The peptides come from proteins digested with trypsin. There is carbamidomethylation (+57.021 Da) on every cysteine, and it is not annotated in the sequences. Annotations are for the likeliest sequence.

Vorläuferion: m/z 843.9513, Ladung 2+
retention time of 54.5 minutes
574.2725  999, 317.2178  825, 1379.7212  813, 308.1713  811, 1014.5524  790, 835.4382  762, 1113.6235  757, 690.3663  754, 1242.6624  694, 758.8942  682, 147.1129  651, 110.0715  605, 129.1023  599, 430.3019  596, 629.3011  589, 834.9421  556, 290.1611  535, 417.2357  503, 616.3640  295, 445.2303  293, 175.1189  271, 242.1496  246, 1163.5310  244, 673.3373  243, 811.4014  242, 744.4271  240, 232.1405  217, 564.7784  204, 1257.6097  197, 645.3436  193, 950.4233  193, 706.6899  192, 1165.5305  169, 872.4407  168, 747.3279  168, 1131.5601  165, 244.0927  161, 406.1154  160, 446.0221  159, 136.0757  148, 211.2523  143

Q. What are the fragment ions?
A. 110.0715 (imm H), 129.1023 (y1-18), 147.1129 (y1), 290.1611 (b3-18), 308.1713 (b3), 317.2178 (y3), 417.2357 (a4), 430.3019 (y4), 445.2303 (b4), 564.7784 (b11^2+), 574.2725 (b5), 616.3640 (y6), 629.3011 (b12^2+), 645.3436 (a6), 673.3373 (b6), 690.3663 (y13^2+), 744.4271 (y7), 758.8942 (y14^2+), 834.9421 (p-18^2+), 835.4382 (p-17^2+), 872.4407 (b8), 1014.5524 (y10), 1113.6235 (y11), 1242.6624 (y12), 1257.6097 (b12), 1379.7212 (y13)

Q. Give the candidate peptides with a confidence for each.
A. LGHHEVAQAQGEIGIK (confidence 0.99)

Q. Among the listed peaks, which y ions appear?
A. y1, y3, y4, y6, y7, y10, y11, y12, y13 and y14.

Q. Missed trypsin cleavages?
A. There are none.

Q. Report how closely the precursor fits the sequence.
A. Taking 843.9497 as the calculated m/z, the error equals +1.9 ppm.